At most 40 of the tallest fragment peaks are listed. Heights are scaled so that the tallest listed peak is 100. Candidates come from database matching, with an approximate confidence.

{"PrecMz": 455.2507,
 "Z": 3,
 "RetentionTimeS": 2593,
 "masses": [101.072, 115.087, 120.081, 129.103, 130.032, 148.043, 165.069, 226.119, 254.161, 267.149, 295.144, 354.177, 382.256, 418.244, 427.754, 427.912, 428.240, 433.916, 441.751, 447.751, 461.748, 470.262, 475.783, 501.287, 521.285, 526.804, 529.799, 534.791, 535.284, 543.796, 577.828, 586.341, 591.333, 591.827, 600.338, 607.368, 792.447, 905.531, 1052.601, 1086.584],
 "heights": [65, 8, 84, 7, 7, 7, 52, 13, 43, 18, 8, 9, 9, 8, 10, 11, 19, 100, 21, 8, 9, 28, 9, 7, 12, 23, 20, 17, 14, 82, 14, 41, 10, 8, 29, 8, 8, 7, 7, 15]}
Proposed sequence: RPKPQQFFGLM[Oxidation]-[Amidated], probability 99%
Modifications: oxidation on M11 and amidation on the C-terminus; Calculated mass: 1362.7231 Da; Measured neutral mass: 1362.730 Da; Order not fixed by the main ion series: R1-P2, P4-Q5, Q6-F7, F8-G9
Fragment matches: 101.072 -> Imm-Q | 120.081 -> Imm-F | 165.069 -> y1 | 226.119 -> internal PQ | 254.161 -> b2 | 267.149 -> internal FF-CO | 295.144 -> internal FF | 354.177 -> internal PQQ | 382.256 -> b3 | 418.244 -> y4-CH4SO | 433.916 -> p-CH4SO+++ | 441.751 -> b7++ | 534.791 -> b9-H2O++ | 535.284 -> b9-NH3++ | 543.796 -> b9++ | 591.333 -> b10-H2O++ | 591.827 -> b10-NH3++ | 600.338 -> b10++ | 607.368 -> b5 | 1086.584 -> b9

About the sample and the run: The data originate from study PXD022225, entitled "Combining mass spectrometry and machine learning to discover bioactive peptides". The sample was obtained from Mus musculus. Heat-stabilized tissue extracted with 0.5% acetic acid or 6 M urea, 10 kDa MWCO filtration, C8 StageTips, no reduction/alkylation; nano-LC C18 160 min gradient on Q Exactive/QE HF, top6 HCD DDA. Experimental condition: material: brain; strain: C57BL/KS; genotype: Lepr db/+; health: lean control; time: age 15 weeks. Sample preparation did not include digestion with a protease. Dissociation method: HCD.